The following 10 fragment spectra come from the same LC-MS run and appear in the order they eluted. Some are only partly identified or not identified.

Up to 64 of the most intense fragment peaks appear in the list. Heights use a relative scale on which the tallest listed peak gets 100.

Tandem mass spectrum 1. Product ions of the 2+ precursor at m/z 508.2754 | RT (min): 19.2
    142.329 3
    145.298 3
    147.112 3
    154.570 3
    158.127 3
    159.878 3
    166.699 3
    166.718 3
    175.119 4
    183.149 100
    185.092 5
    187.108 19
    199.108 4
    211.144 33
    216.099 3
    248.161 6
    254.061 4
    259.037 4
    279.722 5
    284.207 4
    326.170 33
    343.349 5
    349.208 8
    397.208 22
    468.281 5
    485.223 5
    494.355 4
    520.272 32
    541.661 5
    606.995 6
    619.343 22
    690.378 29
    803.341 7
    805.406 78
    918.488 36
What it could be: not identified

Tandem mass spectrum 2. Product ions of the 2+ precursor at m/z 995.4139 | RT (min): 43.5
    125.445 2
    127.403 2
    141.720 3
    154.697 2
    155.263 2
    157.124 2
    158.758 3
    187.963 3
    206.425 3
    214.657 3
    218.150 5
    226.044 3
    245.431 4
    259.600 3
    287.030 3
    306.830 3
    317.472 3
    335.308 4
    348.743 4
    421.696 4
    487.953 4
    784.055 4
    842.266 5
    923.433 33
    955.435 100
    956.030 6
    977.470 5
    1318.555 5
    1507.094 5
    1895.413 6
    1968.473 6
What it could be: none found

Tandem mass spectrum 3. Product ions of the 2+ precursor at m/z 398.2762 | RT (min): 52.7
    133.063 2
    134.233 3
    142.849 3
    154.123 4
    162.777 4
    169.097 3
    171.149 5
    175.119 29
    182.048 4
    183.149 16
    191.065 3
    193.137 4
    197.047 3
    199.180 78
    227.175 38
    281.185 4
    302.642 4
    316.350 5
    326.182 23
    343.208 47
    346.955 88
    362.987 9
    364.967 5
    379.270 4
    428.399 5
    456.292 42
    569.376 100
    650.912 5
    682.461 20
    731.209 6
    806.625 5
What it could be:
* LLILPAR (very likely, 95%)
Formula: C38H70N10O8
Error: +0.0 ppm
Backbone bonds with an ion: 5 of 6
Stretches of unproven order: P5-A6
Fragment matches: int(PA) 169.10; y1 175.12; a2 199.18; b2 227.18; y3-NH3 326.18; y3 343.21; y4 456.29; y5 569.38; y6 682.46

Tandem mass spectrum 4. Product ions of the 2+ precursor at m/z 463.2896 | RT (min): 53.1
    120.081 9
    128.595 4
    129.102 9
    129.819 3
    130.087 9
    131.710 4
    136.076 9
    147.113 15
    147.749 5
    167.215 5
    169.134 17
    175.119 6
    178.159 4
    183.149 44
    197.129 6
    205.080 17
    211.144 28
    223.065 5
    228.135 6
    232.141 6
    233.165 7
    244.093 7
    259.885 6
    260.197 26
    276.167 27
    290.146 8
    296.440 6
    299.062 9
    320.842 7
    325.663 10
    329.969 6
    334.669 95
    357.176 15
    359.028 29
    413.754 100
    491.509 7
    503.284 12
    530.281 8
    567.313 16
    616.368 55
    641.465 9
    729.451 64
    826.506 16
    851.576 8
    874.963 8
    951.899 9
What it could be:
* VPLLNEIK (very likely, 95%)
Formula: C43H76N10O12
Error: +0.2 ppm
Backbone bonds with an ion: 6 of 7
Stretches of unproven order: N5-E6
Fragment matches: y1-H2O 129.10; y1-NH3 130.09; y1 147.11; a2 169.13; int(PL-CO) 183.15; b2 197.13; int(PL) 211.14; int(LN) 228.14; int(NE) 244.09; y2 260.20; int(LNE) 357.18; y7 2+ 413.75; y4 503.28; int(PLLNE) 567.31; y5 616.37; y6 729.45; y7 826.51

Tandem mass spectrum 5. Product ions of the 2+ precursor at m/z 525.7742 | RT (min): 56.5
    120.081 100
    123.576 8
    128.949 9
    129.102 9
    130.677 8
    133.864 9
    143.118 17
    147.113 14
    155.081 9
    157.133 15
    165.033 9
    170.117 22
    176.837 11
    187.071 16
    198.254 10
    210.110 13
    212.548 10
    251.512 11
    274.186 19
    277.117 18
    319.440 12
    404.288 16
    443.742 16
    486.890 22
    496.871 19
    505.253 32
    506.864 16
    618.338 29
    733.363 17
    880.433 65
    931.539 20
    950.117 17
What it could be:
* VAFDLAMQR (very likely, 90%)
Formula: C46H75N13O13S
Error: +1.0 ppm
Backbone bonds with an ion: 4 of 8
Stretches of unproven order: V1-A2, A6-R9
Fragment matches: F immonium 120.08; a2 143.12; y4 505.25; y5 618.34; y6 733.36; y7 880.43

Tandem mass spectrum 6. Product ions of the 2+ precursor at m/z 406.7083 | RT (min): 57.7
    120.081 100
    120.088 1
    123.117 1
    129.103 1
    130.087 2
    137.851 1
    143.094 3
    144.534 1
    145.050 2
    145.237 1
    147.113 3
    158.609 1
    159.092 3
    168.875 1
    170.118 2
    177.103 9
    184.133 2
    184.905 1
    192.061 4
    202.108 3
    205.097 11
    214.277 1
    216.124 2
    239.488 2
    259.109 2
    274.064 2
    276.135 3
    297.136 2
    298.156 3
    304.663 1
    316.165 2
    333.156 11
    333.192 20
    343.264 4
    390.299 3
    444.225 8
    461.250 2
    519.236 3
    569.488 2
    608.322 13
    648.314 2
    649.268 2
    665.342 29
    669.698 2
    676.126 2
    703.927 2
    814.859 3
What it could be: unassigned

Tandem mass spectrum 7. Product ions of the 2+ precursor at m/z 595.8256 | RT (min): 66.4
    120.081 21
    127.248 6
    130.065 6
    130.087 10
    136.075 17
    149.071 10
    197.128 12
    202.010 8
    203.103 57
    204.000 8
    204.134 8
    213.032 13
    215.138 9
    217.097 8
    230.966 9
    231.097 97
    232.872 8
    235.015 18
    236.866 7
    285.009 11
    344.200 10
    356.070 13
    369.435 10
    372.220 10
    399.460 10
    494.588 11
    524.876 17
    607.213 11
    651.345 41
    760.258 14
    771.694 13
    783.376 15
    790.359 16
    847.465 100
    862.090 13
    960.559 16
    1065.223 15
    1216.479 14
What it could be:
* TELPVFISER (toss-up, 60%)
Fragment matches: F immonium 120.08; int(PV) 197.13; a2 203.10; b2 231.10; y5 651.35; y7 847.47; y8 960.56

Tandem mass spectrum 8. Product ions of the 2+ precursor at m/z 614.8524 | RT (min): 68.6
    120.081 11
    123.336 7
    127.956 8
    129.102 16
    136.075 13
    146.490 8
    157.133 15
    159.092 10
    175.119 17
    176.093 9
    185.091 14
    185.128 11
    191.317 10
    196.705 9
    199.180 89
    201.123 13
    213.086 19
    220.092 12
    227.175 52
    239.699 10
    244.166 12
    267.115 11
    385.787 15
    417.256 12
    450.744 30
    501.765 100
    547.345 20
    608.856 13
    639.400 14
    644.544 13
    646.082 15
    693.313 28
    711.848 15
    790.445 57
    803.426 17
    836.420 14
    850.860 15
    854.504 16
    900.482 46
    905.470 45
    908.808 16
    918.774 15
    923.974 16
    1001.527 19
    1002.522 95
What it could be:
* LLPDGWTVVTK (likely, 75%)
Fragment matches: y1-H2O 129.10; W immonium 159.09; int(PD-CO) 185.09; a2 199.18; int(TV) 201.12; int(PD) 213.09; b2 227.18; y9 2+ 501.77; y5 547.35; y7 790.45; y8 905.47; y9 1002.52

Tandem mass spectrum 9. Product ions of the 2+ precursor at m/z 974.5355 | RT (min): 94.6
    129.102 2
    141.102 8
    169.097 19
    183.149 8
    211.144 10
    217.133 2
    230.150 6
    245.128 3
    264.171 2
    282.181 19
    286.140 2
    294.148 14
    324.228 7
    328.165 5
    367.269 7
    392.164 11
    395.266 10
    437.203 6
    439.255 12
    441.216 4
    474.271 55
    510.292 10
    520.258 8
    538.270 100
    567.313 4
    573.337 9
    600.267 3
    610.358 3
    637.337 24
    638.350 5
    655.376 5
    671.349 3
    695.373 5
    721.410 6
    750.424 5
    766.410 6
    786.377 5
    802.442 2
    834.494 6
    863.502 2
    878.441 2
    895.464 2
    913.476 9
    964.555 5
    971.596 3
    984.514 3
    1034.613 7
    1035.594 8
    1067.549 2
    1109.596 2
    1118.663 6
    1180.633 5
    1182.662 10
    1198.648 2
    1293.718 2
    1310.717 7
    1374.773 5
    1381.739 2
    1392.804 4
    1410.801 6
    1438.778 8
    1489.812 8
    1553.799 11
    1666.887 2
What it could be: unidentified

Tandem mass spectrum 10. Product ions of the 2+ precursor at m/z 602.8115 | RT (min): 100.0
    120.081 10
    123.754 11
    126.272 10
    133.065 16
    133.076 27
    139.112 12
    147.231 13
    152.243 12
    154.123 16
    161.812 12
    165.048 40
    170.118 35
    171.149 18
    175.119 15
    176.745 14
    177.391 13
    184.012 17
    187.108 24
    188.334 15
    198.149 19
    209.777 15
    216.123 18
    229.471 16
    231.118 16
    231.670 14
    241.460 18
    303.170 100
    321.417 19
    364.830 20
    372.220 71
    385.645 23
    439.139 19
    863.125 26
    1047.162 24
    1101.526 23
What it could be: no peptide assigned

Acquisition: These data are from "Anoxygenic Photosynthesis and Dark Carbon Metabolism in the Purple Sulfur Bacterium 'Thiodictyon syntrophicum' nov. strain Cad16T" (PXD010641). Species sampled: Candidatus Thiodictyon syntrophicum str. Cad16. Purple sulfur bacterium str. Cad16T cultures were incubated in dialysis bags in the Lake Cadagno chemocline for three months. Samples were taken during day (light) and night (dark) to compare the proteome by label-free quantitative proteomics. The sample: strain: Cad16T; genome: GCA_002813775.1; material: cells from in situ dialysis bag culture; medium: autotrophic Pfennig's medium II; setting: Lake Cadagno chemocline, in situ. For digestion, trypsin was used. Data were collected with HCD fragmentation on Q Exactive.